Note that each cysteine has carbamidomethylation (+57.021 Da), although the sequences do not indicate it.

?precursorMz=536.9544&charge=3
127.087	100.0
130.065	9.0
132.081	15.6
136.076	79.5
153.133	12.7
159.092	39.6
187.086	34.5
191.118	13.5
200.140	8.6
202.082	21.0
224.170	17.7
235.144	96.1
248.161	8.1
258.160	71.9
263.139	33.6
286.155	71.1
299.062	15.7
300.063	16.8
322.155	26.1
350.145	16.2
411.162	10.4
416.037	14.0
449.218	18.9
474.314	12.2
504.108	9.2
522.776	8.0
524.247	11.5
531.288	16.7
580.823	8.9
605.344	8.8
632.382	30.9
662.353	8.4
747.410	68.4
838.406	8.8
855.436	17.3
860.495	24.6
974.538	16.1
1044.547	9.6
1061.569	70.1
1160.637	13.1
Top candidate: VWYVSNIDGTHIAK(+6)
Posterior probability: 0.99
Modified residues: a heavy SILAC label on K14; Calculated mass: 1607.8403 Da; Mass error: +0.7 ppm; Matched intensity: 73%; Cleavages seen: 10 of 13; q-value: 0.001; From protein: Glucose-6-phosphate isomerase (GPI, P06744); Protein positions: 181-194; Neutral mass: 1607.841 Da
Matched peaks:
YV-CO internal 235.144
Y immonium 136.076
a2 258.160
b2 286.155
y10 1061.569
y7 747.410
W immonium 159.092
YV internal 263.139
y6 632.382
WY-CO internal 322.155
y8 860.495
SN internal 202.082
b3 449.218
y2 224.170
y10++ 531.288
WY internal 350.145
y9 974.538
y11 1160.637
y1 153.133
y4 474.314
DGTH internal 411.162
y10-NH3 1044.547
y11++ 580.823
y12++ 662.353
y10-NH3++ 522.776

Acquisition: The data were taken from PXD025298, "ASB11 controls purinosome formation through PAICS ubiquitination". The sample material stems from Homo sapiens. Conditions of this sample: material: kidney cells; treatment: proteasome inhibitor MG132; dose: 1 mM; time: 16 hours; medium: SILAC DMEM with 10% dialyzed fetal bovine serum; extract: K-ε-GG ubiquitin remnant peptide enrichment; method: SILAC (heavy Arg10/Lys6 vs light), Orbitrap Elite; silac mix: ASB11 overexpression (heavy) vs empty vector (light). Digestion enzyme: trypsin. MS/MS fragmentation: HCD.